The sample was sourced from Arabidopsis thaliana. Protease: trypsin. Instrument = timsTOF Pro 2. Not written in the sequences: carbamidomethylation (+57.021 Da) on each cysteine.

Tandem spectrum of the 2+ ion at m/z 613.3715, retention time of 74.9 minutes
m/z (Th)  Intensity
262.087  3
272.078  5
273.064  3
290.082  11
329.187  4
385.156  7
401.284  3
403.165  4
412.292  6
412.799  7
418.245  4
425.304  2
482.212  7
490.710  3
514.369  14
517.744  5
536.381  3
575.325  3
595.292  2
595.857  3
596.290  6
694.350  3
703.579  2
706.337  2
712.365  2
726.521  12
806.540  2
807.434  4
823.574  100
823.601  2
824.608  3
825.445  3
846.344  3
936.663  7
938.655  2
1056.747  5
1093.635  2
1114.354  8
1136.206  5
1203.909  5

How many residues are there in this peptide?
Residue count: 10.

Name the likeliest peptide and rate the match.
ECLPLVLIIR
Certainty: very high
Other possibilities: -

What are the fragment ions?
262.087: a2, 290.082: b2, 385.156: b3-H2O, 401.284: y3, 403.165: b3, 412.292: y7 2+, 482.212: b4-H2O, 514.369: y4, 536.381: int PLVLI, 595.292: b5-H2O, 694.350: b6-H2O, 712.365: b6, 726.521: y6, 806.540: y7-NH3, 807.434: b7-H2O, 823.574: y7, 825.445: b7, 936.663: y8